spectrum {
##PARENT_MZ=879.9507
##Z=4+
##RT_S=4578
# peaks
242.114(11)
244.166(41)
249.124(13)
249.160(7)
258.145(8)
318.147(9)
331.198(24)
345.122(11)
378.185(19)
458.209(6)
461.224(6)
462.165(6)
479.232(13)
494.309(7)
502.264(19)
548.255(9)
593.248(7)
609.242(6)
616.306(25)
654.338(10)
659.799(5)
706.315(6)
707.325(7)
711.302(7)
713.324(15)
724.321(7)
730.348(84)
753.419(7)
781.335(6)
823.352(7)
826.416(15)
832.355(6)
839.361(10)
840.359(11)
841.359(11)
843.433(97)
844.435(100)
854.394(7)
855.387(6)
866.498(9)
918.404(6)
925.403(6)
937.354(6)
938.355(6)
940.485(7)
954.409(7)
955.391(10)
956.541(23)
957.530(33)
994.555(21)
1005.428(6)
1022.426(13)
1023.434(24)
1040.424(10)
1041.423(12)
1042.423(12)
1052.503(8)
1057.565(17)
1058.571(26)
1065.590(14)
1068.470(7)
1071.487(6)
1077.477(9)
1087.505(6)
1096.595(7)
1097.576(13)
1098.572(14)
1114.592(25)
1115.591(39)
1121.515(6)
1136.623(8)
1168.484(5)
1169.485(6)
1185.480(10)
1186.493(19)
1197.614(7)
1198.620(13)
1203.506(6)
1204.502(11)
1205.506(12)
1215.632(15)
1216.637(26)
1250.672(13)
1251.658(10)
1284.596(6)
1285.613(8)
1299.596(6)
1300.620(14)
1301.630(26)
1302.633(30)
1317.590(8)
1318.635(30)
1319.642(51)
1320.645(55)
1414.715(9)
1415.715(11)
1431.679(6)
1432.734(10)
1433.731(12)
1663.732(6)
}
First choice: GSIYATANIC(cam)PHLGTPLDQGSINAAGALVC(cam)PLHK (highly likely, 90%)
Mods: carbamidomethylation on C10 and carbamidomethylation on C30; Elemental formula: C153H246N44O47S2; Bonds covered: 10 of 33; Protein: Ferredoxin component (Esi_0059_0038, D8LQ48); Species: Ectocarpus siliculosus
Fragment ions: b3 at 258.15; y4 at 494.31; y5 at 654.34; y6 at 753.42; y7 at 866.50; y9 at 994.56; y10 at 1065.59; y11 at 1136.62; y12 at 1250.67; b12 at 1285.61

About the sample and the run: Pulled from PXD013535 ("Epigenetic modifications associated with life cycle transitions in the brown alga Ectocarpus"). Taxonomy: Ectocarpus siliculosus. The sample: strain: Ec32; material: histones from isolated nuclei; extract: acid-extracted histones, SDS-PAGE gel band, protease digest. Proteolysis was carried out with trypsin. Acquisition details: instrument Q Exactive HF-X, fragmentation HCD.